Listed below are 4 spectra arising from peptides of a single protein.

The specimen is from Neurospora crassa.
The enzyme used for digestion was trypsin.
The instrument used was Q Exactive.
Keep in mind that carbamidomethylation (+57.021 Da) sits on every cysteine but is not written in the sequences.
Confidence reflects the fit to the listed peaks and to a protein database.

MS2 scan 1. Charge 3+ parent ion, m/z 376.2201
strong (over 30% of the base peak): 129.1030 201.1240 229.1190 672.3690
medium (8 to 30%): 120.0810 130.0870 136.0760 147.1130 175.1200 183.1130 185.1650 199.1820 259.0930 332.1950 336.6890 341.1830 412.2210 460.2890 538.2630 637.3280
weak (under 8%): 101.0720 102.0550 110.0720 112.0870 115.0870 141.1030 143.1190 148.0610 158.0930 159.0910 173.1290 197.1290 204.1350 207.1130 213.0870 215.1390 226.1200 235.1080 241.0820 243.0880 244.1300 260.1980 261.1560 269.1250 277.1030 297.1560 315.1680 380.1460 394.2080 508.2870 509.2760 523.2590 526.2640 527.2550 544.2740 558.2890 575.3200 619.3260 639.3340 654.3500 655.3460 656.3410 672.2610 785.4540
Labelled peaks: a2 (201.12); b2 (229.12); y6 (672.37); y1-H2O (129.10); y1 (147.11); y6^2 (336.69); int. PDKA (412.22); y1-NH3 (130.09); y3 (332.20); y4 (460.29); int. PDK (341.18); y5 (575.32); y2 (261.16); int. PDKAN (526.26); int. PD (213.09); y2-NH3 (244.13); y6-NH3 (655.35); y3-NH3 (315.17); y7 (785.45); y5-NH3 (558.29)
Peptide: IDIIPDKANK (99%)

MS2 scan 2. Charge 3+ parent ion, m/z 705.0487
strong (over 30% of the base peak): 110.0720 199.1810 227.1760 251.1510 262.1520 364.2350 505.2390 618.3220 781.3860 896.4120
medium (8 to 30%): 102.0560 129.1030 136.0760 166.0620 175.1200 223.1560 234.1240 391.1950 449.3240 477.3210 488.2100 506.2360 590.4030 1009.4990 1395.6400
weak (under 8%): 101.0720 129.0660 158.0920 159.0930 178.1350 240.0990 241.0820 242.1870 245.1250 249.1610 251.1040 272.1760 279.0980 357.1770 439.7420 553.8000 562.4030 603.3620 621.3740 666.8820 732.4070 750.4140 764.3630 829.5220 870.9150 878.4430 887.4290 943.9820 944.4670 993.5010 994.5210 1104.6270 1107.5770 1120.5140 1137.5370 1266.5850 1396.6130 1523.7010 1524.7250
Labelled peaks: a2 (199.18); y6 (781.39); int. LH (251.15); y7 (896.41); y5 (618.32); y2 (262.15); b2 (227.18); immonium H (110.07); y4 (505.24); int. ILH (364.24); y8 (1009.50); immonium Y (136.08); int. LH-CO (223.16); b4 (477.32); y1 (175.12); y11 (1395.64); y3 (391.20); y4-NH3 (488.21); immonium E (102.06); b5 (590.40); a4 (449.32); y14-H2O^2 (878.44); y2-NH3 (245.13); int. QLD (357.18); int. DY-CO (251.10); y15^2 (943.98); int. LK (242.19); y6-NH3 (764.36); b11^2 (666.88); immonium Q (101.07); int. DY (279.10); y1-NH3 (158.09)
Peptide: IILHLKEEQLDYLNESR (99%)

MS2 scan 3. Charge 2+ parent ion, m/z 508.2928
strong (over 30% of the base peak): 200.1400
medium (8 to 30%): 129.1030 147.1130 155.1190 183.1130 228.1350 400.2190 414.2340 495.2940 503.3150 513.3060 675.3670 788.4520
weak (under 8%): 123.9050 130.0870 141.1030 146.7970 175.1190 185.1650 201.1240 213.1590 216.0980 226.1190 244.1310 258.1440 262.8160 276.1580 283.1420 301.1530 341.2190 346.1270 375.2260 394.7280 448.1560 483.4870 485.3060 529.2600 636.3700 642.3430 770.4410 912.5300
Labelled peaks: a2 (200.14); y1-H2O (129.10); y7 (788.45); b2 (228.14); y6 (675.37); int. LGDK (414.23); int. GDKV (400.22); y4 (503.32); y1 (147.11); int. DK (244.13); y4-H2O (485.31); y1-NH3 (130.09); int. GDK (301.15); y7-H2O (770.44); b3 (341.22); y7^2 (394.73); y2-H2O (258.14); y2 (276.16); y3 (375.23)
Peptide: NILGDKVEK (99%)

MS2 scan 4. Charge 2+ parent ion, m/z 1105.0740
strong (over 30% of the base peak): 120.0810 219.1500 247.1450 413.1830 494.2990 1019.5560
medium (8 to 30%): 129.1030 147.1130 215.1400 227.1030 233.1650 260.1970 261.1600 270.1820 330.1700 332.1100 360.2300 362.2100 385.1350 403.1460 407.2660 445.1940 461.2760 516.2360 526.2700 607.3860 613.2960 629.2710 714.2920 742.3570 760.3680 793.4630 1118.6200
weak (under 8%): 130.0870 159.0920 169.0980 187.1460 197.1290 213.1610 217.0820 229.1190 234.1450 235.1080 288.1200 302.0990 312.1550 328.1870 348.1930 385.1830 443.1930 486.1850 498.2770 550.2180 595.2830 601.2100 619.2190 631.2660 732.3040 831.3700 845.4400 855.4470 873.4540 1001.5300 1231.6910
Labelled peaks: b2 (247.15); a2 (219.15); y8 (1019.56); immonium F (120.08); y4 (494.30); int. PEW (413.18); int. PEWL (526.27); int. PE (227.10); y6 (793.46); int. TDDA (403.15); int. TDD (332.11); y5 (607.39); y9 (1118.62); int. IT (215.14); int. ITDD (445.19); int. FI-CO (233.17); int. PEWLSF (760.37); b3 (360.23); y1 (147.11); b4 (461.28); y3 (407.27); int. FIT (362.21); y2 (260.20); y1-H2O (129.10); int. FI (261.16); int. PEWLS (613.30); immonium W (159.09); y1-NH3 (130.09); int. TD (217.08); int. SF (235.11); int. DDA (302.10); int. DLV (328.19); int. IT-CO (187.15); int. DL (229.12); int. DAT (288.12); int. LSF (348.19); int. LV (213.16); int. VP (197.13)
Peptide: VFITDDATDLVPEWLSFIK (99%)

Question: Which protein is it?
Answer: Heat shock protein 80 (hsp80, Q1K7L5).

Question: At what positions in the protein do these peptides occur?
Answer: IDIIPDKANK (65-74), IILHLKEEQLDYLNESR (174-190), VFITDDATDLVPEWLSFIK (344-362), NILGDKVEK (552-560).

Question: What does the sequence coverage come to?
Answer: 55 of 705 amino acid residues (8%).